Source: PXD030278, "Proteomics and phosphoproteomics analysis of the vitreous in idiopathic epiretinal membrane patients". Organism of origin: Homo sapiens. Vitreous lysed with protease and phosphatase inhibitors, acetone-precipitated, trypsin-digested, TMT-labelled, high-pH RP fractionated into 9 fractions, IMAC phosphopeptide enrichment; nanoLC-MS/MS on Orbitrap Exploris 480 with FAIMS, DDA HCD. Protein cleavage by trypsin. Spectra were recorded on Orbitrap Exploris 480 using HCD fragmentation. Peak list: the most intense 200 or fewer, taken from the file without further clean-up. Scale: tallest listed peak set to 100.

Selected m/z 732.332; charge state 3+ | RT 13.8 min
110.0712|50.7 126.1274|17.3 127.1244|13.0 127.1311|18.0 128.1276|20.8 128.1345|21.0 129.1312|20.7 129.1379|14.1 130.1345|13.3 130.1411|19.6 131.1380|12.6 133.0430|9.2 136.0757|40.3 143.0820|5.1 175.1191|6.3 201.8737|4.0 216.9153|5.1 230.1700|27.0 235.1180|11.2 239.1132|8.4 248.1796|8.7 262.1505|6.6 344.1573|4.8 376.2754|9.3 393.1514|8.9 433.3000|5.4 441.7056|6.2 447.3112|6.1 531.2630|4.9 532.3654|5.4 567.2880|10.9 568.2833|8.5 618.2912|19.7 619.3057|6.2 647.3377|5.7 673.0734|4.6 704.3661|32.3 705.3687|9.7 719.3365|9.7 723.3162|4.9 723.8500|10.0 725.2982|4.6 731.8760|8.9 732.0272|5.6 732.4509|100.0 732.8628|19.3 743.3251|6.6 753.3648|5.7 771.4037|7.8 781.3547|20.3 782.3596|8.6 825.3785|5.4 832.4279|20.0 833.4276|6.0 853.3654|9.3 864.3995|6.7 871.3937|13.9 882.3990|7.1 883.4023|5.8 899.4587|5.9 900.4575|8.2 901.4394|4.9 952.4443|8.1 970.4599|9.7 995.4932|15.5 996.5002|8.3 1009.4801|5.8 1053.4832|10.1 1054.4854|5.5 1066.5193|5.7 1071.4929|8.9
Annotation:
175.1191: y1 +R
262.1505: y2 +S
647.3377: y6
704.3661: y7 +G
832.4279: y8 +Q
995.4932: y9 +Y
1066.5193: y10 +A
531.2630: b3 +[TMT6plex]-DEG
618.2912: b4 +S
781.3547: b5 +Y
882.3990: b6 +T
568.2833: y11-H2O^2
864.3995: b6-H2O
753.3648: a5
344.1573: int(GSQA)
133.0430: immonium C(cam)
136.0757: immonium Y
230.1700: whole tag
126.1274: tag reporter
127.1244: tag reporter
127.1311: tag reporter
128.1276: tag reporter
128.1345: tag reporter
129.1312: tag reporter
129.1379: tag reporter
130.1345: tag reporter
130.1411: tag reporter
131.1380: tag reporter
705.3687: y7 iso1
782.3596: b5 iso1
833.4276: y8 iso1
883.4023: b6 iso1
996.5002: y9 iso1
Candidate: [TMT6plex]-DEGSYTC[Carbamidomethyl]SAYQGSQAVSR 99%
Formula: C87[13C]4H140N25[15N]O35S; Calculated mass: 2193.9800 Da; Explained intensity: 51%; Bonds covered: 11 of 17; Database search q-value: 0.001; Protein: Papilin (PAPLN, O95428); Taxon: Homo sapiens